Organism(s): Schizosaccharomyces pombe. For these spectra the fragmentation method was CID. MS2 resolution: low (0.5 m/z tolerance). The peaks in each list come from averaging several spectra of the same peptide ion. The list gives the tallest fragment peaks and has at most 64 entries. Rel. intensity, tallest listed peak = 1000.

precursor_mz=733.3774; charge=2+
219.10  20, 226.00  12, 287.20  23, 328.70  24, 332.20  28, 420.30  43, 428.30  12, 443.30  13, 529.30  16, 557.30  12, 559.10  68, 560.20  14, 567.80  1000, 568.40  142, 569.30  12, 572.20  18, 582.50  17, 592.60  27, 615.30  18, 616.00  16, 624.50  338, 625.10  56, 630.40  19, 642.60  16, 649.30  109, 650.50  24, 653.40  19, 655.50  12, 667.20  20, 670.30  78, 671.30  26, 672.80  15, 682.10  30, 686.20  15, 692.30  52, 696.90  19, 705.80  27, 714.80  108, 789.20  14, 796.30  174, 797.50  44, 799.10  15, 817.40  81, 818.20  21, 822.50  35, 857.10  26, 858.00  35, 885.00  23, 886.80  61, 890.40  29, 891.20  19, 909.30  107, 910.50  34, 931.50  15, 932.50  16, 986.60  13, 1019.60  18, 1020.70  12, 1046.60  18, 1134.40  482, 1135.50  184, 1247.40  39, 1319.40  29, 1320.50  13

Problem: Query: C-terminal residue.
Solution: K, lysine.

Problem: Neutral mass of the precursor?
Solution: 1464.740 Da, the result of (m/z minus 1.00728) times 2.

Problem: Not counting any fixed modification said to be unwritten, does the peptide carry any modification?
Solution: No, there is none to report.

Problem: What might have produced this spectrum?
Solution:
- AFLPQIFGGDSWK, 0.99

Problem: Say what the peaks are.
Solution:
- 420.30: y3
- 649.30: y6
- 796.30: y7
- 909.30: y8
- 1134.40: y10
- 567.80: y10++
- 1247.40: y11
- 624.50: y11++
- 332.20: b3
- 670.30: b6
- 817.40: b7
- 1319.40: b12
- 671.30: b6 M+1
- 1135.50: y10 M+1
- 1320.50: b12 M+1